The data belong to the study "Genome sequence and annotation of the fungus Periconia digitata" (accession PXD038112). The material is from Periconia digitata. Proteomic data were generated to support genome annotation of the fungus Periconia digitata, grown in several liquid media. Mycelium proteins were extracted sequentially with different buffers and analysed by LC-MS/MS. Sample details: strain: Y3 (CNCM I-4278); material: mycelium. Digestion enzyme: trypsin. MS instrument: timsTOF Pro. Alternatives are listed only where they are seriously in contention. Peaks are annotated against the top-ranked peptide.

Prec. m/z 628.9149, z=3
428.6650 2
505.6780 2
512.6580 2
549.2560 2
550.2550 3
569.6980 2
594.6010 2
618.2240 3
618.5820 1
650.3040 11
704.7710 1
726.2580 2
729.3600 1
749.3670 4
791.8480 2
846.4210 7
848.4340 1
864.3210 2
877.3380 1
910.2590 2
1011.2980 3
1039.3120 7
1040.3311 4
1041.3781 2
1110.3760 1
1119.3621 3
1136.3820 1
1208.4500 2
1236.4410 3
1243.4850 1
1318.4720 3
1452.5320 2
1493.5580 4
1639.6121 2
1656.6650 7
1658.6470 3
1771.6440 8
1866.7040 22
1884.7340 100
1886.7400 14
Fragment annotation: 549.2560 = y5; 650.3040 = y6 +T; 749.3670 = y7 +V; 846.4210 = y8 +P; 1243.4850 = y11 +QSE[Cation:Fe]; 1493.5580 = y13 +SY; 1771.6440 = y15 +DY; 1039.3120 = b8; 1136.3820 = b9 +P; 505.6780 = y9-H2O^2; 1639.6121 = y14-NH3; 1318.4720 = b11-H2O; 1884.7340 = p
Proposed sequence: LDYSYQSEPVTDTASR with an iron(III) ion in place of three protons (+52.911 Da) (unlocalised) 90%
Protein match: Glucose-methanol-choline oxidoreductase N-terminal domain-containing protein (PDIGIT_LOCUS3265, A0A9W4U8Q6); Measured neutral mass: 1883.723 Da